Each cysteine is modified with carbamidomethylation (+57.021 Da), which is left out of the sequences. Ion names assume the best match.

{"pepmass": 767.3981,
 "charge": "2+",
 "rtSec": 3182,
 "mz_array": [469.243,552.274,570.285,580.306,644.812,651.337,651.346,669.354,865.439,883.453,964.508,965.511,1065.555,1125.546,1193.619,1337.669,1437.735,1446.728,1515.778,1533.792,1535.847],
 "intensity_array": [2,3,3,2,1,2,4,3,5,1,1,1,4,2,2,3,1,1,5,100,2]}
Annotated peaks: y5 at 580.306; y6 +A at 651.346; y8 +VD at 865.439; y9 +V at 964.508; y10 +T at 1065.555; y11 +Q at 1193.619; y13 +GS at 1337.669; b5 at 469.243; b6 +T at 570.285; b7 +V at 669.354; b9 +VD at 883.453; b12 +ANG at 1125.546; b6-H2O at 552.274; prec at 1533.792
Best candidate: PVGSQTVVDANGYVK
Est. probability: 99%
Alternative assignments: n/a
Molecular formula: C67H108N18O23 | Cleavages seen: 8 of 14 | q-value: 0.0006 | From protein: Starch-binding associating with outer membrane (SAMN05444388_102377, A0A1M5J402) | Location: 524-538 | Taxon: Flavobacterium johnsoniae | Neutral mass: 1532.782 Da

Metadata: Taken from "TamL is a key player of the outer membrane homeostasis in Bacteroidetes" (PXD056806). The sample was sourced from Flavobacterium johnsoniae. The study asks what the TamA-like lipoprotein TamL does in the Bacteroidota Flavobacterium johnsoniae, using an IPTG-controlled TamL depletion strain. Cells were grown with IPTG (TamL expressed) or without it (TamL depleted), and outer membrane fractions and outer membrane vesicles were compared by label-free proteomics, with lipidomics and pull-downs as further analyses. Experimental condition: medium: CYE medium. Proteins were cut into peptides with trypsin. The instrument used was timsTOF Pro.